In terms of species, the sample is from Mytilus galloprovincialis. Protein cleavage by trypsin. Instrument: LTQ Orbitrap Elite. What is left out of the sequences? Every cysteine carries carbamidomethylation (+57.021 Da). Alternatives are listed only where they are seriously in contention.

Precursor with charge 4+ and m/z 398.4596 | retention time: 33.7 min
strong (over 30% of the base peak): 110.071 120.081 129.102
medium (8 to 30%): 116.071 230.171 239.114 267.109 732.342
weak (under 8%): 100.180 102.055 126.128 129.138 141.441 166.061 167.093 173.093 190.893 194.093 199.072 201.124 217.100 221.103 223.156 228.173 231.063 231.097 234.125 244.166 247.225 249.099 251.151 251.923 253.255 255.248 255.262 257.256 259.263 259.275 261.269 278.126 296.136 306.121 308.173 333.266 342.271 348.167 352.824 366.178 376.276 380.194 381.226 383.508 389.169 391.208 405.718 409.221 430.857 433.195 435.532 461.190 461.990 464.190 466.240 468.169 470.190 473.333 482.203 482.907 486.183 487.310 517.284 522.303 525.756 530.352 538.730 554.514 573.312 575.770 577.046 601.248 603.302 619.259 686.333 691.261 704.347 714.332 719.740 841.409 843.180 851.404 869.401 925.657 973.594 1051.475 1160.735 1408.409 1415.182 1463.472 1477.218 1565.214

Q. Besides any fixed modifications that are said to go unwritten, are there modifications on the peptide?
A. No.

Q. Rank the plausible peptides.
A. HEGHTGLHIHEVKP (prob. 99%)

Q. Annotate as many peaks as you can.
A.
  102.06 imm E
  110.07 imm H
  116.07 y1+
  223.16 internal LH-CO
  228.17 internal VK
  231.10 b4++
  239.11 a2+
  244.17 y2+
  249.10 b2-H2O+
  251.15 internal LH
  267.11 b2+
  296.14 a3+
  306.12 b3-H2O+
  308.17 internal GLH
  348.17 internal HEV-H2O
  366.18 internal HEV
  380.19 internal IHE
  409.22 internal HTGL
  433.20 a4+
  461.19 b4+
  601.25 b6-H2O+
  619.26 b6+
  704.35 a7+
  714.33 b7-H2O+
  732.34 b7+
  841.41 a8+
  869.40 b8+

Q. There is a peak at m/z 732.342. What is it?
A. What appears at m/z 732.342 is b7+, namely the first 7 residues (HEGHTGL), charge 1+.

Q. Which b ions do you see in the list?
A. b2, b4, b6, b7 and b8.

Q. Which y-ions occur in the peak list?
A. y1 and y2.

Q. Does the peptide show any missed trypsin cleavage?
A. Count: 0.